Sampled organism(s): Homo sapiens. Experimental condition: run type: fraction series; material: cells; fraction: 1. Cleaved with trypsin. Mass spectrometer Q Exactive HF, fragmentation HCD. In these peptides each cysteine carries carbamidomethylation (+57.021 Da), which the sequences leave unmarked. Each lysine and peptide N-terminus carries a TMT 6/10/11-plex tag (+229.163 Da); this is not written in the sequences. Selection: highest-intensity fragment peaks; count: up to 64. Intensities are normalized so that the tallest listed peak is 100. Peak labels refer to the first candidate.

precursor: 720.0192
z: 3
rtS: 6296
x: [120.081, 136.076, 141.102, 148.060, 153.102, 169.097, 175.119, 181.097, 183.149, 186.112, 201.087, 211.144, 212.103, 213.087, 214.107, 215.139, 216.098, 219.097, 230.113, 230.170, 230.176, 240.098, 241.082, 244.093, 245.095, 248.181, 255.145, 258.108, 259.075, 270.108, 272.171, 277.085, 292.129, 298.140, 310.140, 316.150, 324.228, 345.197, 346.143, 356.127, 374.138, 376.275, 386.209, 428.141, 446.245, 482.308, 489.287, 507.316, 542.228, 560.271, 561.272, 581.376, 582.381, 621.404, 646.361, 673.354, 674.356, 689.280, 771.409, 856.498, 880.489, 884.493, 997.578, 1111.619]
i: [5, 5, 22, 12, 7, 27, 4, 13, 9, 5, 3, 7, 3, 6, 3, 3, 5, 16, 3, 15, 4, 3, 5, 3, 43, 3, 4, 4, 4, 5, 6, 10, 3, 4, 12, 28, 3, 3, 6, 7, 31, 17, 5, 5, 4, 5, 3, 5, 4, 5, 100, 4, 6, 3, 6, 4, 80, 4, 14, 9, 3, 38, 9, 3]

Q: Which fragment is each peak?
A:
internal PA-CO	141.10
y1+	148.06
internal PA	169.10
internal IP-CO	183.15
y2-H2O+	201.09
internal IP	211.14
internal TQ-H2O	212.10
internal NT	216.10
y2+	219.10
internal TQ	230.11
intact tag	230.17
internal QE-H2O	240.10
internal PM[+15.9949]	245.10
internal QE	258.11
internal M[+15.9949]E-H2O	259.08
internal M[+15.9949]E	277.09
y3-H2O+	298.14
y3+	316.15
internal IPL	324.23
b1+	345.20
internal EPM[+15.9949]-H2O	356.13
internal EPM[+15.9949]	374.14
b2+	446.25
internal PM[+15.9949]EPA	542.23
b3+	561.27
a4+	646.36
b4+	674.36
y6+	689.28
b5+	771.41
a6+	856.50
b6+	884.49
b7+	997.58
b8+	1111.62

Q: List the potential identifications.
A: DTDIPLLNTQEPM[+15.9949]EPAE (0.99)

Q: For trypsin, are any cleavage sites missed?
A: There are none.

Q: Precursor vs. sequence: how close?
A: A theoretical m/z of 720.0190 puts the error at +0.3 ppm.